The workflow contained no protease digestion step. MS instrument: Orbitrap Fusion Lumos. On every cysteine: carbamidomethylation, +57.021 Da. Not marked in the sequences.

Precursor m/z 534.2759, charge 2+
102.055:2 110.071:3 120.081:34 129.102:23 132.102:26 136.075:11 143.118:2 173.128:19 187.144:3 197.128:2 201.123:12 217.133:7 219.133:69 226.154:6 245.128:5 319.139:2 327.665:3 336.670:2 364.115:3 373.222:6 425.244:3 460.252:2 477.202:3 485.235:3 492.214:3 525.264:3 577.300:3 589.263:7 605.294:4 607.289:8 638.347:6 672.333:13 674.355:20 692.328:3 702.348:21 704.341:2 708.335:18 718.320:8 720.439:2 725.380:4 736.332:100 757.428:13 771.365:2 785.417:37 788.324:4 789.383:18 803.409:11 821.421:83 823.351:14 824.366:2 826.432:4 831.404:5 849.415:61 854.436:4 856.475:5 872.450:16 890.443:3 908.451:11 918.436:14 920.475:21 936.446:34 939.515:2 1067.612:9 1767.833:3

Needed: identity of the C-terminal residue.
L/I (leucine or isoleucine).

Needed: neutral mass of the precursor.
From (m/z − 1.00728) × 2 we get 1066.537 Da.

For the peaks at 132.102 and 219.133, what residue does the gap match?
Gap: 87.031 | Match: serine (S) | Residue mass: 87.032

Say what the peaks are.
102.055 E immonium, 120.081 F immonium, 132.102 y1, 201.123 y2-H2O, 217.133 a2, 219.133 y2, 226.154 internal-PK, 245.128 b2, 364.115 internal-SM(+15.99)E, 373.222 b3, 460.252 b4, 477.202 internal-SM(+15.99)EI, 492.214 internal-KSM(+15.99)E, 525.264 precursor-H2O^2, 589.263 internal-PKSM(+15.99)E, 607.289 b5, 672.333 b6-CH4SO, 702.348 internal-PKSM(+15.99)EI, 708.335 a6, 718.320 b6-H2O, 736.332 b6, 785.417 b7-CH4SO, 821.421 a7, 831.404 b7-H2O, 849.415 b7, 856.475 y8-CH4SO, 872.450 b8-CH4SO, 908.451 a8, 918.436 b8-H2O, 920.475 y8, 936.446 b8

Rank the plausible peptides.
FPKSM(+15.99)EISL, high, 99%

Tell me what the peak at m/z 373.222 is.
The identity of the m/z 373.222 peak is b3: the first 3 residues (FPK), charge 1+.